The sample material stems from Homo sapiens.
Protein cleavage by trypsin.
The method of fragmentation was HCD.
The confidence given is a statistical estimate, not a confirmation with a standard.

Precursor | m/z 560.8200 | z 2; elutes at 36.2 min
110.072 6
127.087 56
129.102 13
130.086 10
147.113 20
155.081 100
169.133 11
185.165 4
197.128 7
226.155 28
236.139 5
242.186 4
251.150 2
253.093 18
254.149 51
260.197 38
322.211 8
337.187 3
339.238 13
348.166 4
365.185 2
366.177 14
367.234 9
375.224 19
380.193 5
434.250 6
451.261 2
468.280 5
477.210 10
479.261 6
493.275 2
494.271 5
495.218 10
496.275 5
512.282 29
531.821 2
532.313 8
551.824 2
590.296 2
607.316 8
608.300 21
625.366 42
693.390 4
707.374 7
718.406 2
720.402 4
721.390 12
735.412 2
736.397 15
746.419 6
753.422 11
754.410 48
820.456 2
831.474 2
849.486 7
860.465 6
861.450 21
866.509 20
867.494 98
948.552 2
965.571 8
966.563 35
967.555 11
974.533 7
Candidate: GPVLQ[Deamidated]LHDLK (99%)
Formula: C51H85N13O15 | Error: -3.0 ppm | Bond coverage: 9 of 9 | Source protein: Cell surface glycoprotein MUC18 (MCAM, P43121) | Location: 389-398 | Organism: Homo sapiens | Neutral mass: 1119.625 Da
Fragment assignments:
mz,ion
155.081,b2
867.494,y7
127.087,a2
254.149,b3
754.410,y6
625.366,y5
260.197,y2
966.563,y8
512.282,y4
226.155,a3
861.450,b8
147.113,y1
375.224,y3
253.093,int HD
736.397,y6-H2O
366.177,int LHD
339.238,a4
129.102,y1-H2O
169.133,int PV-CO
495.218,int Q[Deamidated]LHD
130.086,y1-NH3
367.234,b4
532.313,y9 2+
849.486,y7-H2O
197.128,int PV
974.533,b9
110.072,Imm-H
479.261,int LHDL
746.419,b7
434.250,y7 2+
236.139,b3-H2O
380.193,int Q[Deamidated]LH
494.271,y4-H2O
496.275,b5
468.280,a5
242.186,y2-H2O
251.150,int LH
493.275,int LQ[Deamidated]LH
948.552,y8-H2O